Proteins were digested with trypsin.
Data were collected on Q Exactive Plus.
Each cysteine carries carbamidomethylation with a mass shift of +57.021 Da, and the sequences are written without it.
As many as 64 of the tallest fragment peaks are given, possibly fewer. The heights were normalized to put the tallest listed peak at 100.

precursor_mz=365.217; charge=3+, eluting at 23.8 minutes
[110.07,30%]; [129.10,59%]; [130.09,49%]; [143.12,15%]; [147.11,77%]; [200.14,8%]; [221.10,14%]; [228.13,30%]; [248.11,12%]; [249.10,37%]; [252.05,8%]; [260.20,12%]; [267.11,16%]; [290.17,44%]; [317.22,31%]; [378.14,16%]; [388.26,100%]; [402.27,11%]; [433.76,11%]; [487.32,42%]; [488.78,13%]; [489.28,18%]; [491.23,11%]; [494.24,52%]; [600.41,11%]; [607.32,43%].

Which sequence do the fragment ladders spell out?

Converting the precursor at m/z 365.217 (3+) to neutral mass gives 1092.629 Da.

y fragments, read from the C-terminus, starting with one water and one proton (19.018):
y1 147.11: +128.09 = K
y2 260.20: +113.09 = L/I
y3 317.22: +57.02 = G
y4 388.26: +71.04 = A
y5 487.32: +99.06 = V
y6 600.41: +113.09 = L/I
From: last y ion; to: whole peptide (MH+); difference: 493.23 = residues not identified by this step

b ladder as read from the N-terminus, with a proton (1.007) as the base:
b2 228.13: +227.12 = perhaps A + R, or L/I + N, or Q + V (order unknown)
b4 494.24: +266.11 = perhaps E + H (order unknown)
b5 607.32: +113.08 = L/I

Sequence with mass gaps: [gap 227.12][gap 266.11]LVAGLK. L is written for L/I.

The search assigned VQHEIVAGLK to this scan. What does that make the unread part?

Gap 227.12 -> VQ (227.127)
Gap 266.11 -> HE (266.102)
Calculated mass 1092.629 Da; observed 1092.629 Da.

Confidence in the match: 99%
Interpreted peaks: {"y(4)": 388.26, "y(1)": 147.11, "y(1)-H2O": 129.10, "b(4)": 494.24, "y(1)-NH3": 130.09, "b(5)": 607.32, "y(5)": 487.32, "int(HE-H2O)": 249.10, "y(3)": 317.22, "b(2)": 228.13, "immonium H": 110.07, "y(9)-NH3++": 489.28, "int(HE)": 267.11, "y(9)-H2O++": 488.78, "y(2)": 260.20, "y(6)": 600.41, "y(8)++": 433.76, "a(2)": 200.14}